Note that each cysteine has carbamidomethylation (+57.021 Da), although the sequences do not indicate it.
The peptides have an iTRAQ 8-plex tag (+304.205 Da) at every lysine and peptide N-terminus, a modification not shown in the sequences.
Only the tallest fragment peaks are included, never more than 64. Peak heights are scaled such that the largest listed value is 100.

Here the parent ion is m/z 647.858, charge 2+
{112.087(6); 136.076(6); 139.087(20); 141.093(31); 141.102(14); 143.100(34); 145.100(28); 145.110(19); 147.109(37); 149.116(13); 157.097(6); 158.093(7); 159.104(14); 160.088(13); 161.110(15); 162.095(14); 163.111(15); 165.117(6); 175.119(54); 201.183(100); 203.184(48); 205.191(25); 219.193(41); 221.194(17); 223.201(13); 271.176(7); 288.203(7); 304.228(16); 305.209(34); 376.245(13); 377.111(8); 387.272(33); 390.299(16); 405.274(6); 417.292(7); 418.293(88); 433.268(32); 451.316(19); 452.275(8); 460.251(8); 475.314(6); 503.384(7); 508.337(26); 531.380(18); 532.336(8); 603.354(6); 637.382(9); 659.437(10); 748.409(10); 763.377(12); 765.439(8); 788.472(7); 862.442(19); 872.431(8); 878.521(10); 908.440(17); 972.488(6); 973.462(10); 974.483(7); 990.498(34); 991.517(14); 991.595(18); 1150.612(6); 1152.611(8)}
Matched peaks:
mz,ion
112.087,Imm-R-NH3
158.093,y1-NH3+
175.119,y1+
271.176,y2-NH3+
288.203,y2+
377.111,internal-CTD
387.272,y3+
405.274,a1+
433.268,b1+
532.336,b2+
603.354,y5+
763.377,y6+
862.442,y7+
908.440,b5+
990.498,b6-NH3+
Sequences that fit:
- QVCTDVIR (prob. 99%)
Modified residues: only the fixed ones
Backbone bonds with an ion: 6 of 7
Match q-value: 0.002
Observed mass: 1293.701 Da
Order not shown by the fragments: T4-D5

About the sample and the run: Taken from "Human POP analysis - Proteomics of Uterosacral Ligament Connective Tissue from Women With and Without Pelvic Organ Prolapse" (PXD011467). Species sampled: Homo sapiens. Experimental condition: material: uterosacral ligament connective tissue. Proteolysis: trypsin. Measurements were performed with Q Exactive as the instrument.